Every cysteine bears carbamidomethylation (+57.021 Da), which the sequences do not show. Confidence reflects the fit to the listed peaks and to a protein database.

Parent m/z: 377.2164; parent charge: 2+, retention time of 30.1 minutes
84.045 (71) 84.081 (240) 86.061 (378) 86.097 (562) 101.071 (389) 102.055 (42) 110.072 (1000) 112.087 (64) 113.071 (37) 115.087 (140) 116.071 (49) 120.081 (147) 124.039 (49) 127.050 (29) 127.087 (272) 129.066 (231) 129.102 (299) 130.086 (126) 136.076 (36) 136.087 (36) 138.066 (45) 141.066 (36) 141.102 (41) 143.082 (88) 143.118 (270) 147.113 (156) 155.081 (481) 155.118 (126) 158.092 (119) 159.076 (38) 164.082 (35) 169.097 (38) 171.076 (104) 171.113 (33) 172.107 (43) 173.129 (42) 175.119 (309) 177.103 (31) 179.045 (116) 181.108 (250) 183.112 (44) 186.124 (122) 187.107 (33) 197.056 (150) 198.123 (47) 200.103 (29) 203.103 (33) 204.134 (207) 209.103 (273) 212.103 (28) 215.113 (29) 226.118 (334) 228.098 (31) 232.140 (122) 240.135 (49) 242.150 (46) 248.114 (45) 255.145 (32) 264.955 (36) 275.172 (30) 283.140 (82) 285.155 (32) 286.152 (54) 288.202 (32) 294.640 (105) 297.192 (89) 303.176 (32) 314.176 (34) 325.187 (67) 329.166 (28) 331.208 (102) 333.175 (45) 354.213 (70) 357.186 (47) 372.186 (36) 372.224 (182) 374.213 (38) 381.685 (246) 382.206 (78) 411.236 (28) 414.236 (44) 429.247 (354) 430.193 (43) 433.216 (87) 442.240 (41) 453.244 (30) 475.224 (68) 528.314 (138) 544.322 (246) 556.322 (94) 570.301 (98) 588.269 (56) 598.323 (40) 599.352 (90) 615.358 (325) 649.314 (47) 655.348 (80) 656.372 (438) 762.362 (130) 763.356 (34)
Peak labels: 84.081 (imm K-NH3) | 127.087 (a2) | 129.102 (y1-H2O) | 130.086 (y1-NH3) | 147.113 (y1) | 155.081 (b2) | 186.124 (y2-H2O) | 187.107 (y2-NH3) | 198.123 (a3) | 204.134 (y2) | 226.118 (b3) | 275.172 (y3) | 283.140 (int. GPAG) | 285.155 (int. GAVG) | 297.192 (a4) | 325.187 (b4) | 354.213 (y4-H2O) | 372.224 (y4) | 382.206 (b5) | 429.247 (y5) | 528.314 (y6) | 599.352 (y7) | 656.372 (y8)
Top candidate: PGAVGPAGK
How sure: confident
Molecular formula: C33H56N10O10; Calculated mass: 752.4181 Da; Mass error: +0.2 ppm; Matched intensity: 32%; Backbone bonds with an ion: 8 of 8; Observed mass: 752.418 Da

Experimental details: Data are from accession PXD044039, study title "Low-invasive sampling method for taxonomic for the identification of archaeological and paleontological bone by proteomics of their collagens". The sample: material: bone. The proteins had been digested by trypsin. MS instrument: Q Exactive Plus.